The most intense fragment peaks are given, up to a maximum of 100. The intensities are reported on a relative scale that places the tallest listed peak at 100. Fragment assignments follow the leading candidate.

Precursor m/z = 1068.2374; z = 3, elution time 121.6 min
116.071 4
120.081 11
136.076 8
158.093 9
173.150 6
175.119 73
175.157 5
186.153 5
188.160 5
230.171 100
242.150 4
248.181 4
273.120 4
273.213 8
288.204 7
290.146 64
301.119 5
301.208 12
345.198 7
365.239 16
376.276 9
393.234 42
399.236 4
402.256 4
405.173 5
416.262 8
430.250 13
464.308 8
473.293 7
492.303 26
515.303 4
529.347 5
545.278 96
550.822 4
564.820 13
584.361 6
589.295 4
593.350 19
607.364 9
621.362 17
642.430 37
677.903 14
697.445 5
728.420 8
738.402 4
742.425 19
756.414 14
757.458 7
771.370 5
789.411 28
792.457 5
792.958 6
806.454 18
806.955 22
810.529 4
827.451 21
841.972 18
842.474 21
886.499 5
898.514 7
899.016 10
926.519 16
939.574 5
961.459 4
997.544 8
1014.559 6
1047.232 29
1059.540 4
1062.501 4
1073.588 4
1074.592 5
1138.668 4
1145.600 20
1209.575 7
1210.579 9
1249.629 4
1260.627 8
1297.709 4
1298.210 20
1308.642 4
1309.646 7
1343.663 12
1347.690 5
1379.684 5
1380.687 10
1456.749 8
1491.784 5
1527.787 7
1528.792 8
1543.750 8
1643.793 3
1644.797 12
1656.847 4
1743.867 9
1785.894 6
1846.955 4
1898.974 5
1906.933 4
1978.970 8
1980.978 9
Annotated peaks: 175.12 = y1 +R, 288.20 = y2 +L, 416.26 = y3 +Q, 529.35 = y4 +I, 642.43 = y5 +L, 757.46 = y6 +D, 886.50 = y7 +E, 1014.56 = y8 +Q, 1145.60 = y9 +M, 1260.63 = y10 +D, 301.21 = b1 +[+229.1629]-A, 430.25 = b2 +E, 545.28 = b3 +D, 771.37 = b5 +PE, 564.82 = b6^2 +K[+229.1629], 621.36 = b7^2 +I, 677.90 = b8^2 +L, 742.43 = b9^2 +E, 806.45 = b10^2 +Q, 841.97 = b11^2 +A, 898.51 = b12^2 +L, 158.09 = y1-NH3, 399.24 = y3-NH3, 1343.66 = y11-CH4SO, 1456.75 = y12-CH4SO, 1527.79 = y13-CH4SO, 273.21 = a1, 402.26 = a2, 584.36 = internal-PEK[+229.1629], 697.45 = internal-PEK[+229.1629]I, 810.53 = internal-PEK[+229.1629]IL, 939.57 = internal-PEK[+229.1629]ILE, 230.17 = whole tag, 806.96 = b10^2 13C, 842.47 = b11^2 13C, 899.02 = b12^2 13C, 1528.79 = y13-CH4SO 13C
Top hit: [+229.1629]-AEDPEK[+229.1629]ILEQALM[+15.9949]DMQEDLIQLR (prob. 0.99)
Mods: a TMT 6/10/11-plex tag on the N-terminus, a TMT 6/10/11-plex tag on K6 and oxidation on M13; Precursor mass error: +7.4 ppm; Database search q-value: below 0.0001; Taxon: Synechococcus elongatus
Probably mixed in: [+229.1629]-YVTYAVFTGDASILDDR [z=2] - 290.15 = y2, 405.17 = y3, 492.30 = b2, 593.35 = b3, 756.41 = b4, 789.41 = y7, 827.45 = b5, 926.52 = b6, 961.46 = y9, 1062.50 = y10, 1073.59 = b7, 1209.58 = y11, 1308.64 = y12, 1379.68 = y13, 1643.79 = y15

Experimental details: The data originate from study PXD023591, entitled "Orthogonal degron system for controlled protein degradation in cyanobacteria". Sampled organism(s): Synechococcus elongatus PCC 7942 = FACHB-805. For digestion, trypsin was used.